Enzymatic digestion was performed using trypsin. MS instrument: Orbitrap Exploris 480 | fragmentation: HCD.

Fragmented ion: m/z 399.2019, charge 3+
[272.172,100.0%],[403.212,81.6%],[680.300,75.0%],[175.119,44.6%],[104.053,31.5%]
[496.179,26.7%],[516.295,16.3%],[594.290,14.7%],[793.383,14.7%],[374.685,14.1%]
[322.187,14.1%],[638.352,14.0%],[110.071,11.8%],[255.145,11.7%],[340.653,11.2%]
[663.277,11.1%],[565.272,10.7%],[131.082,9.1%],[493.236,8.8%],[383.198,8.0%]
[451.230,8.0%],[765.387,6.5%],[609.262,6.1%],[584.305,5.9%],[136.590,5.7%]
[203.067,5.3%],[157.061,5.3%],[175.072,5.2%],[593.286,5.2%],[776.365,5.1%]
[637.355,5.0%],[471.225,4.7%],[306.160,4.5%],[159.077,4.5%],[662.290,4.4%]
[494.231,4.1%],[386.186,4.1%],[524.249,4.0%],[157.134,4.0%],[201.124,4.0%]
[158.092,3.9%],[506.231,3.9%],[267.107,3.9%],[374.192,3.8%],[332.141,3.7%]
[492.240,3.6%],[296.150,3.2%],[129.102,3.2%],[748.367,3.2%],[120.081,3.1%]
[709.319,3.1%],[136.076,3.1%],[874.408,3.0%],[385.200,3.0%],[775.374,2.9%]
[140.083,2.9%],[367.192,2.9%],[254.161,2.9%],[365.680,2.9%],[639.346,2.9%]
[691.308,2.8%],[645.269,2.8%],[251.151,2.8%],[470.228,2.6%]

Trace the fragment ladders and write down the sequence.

For precursor m/z 399.2019 and charge 3+: neutral mass 1194.584 Da.

The y ions, taken from the C-terminus, build up from water plus a proton (19.018):
y1 175.119: +156.101 = R
y2 272.172: +97.053 = P
y3 403.212: +131.040 = M
y4 516.295: +113.083 = L/I
y? 874.408: +358.113 = a stretch of undetermined residues
Remaining mass between the last y ion and MH+: 321.18 = a stretch of undetermined residues

b ladder (N-terminus first), start = proton (1.007):
b? 322.187: +321.180 = a stretch of undetermined residues
b? 451.230: +129.043 = E
b? 565.272: +114.042 = N
b? 680.300: +115.028 = D
b? 793.383: +113.083 = L/I
Last b -> MH+ - H2O (whole peptide): 384.20 = a stretch of undetermined residues

So far the sequence reads {321.180}ENDLMPR, with masses in place of the unread parts. Any L could be I.

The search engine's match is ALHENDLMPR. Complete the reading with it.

321.180: ALH, 321.180 by calculation
The peptide's calculated mass is 1194.582 Da.

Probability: 99%
Fragment matches: 272.172 is y2; 403.212 is y3; 680.300 is b6; 175.119 is y1; 104.053 is immonium M; 496.179 is HEND internal; 516.295 is y4; 793.383 is b7; 322.187 is b3; 110.071 is immonium H; 255.145 is y2-NH3; 340.653 is b6(2+); 663.277 is b6-NH3; 565.272 is b5; 451.230 is b4; 765.387 is a7; 136.590 is y2(2+); 662.290 is b6-H2O; 386.186 is y3-NH3; 157.134 is a2; 158.092 is y1-NH3; 267.107 is HE internal; 332.141 is b6-NH3(2+); 874.408 is y7; 385.200 is y3-H2O; 775.374 is b7-H2O; 254.161 is y2-H2O; 251.151 is LH internal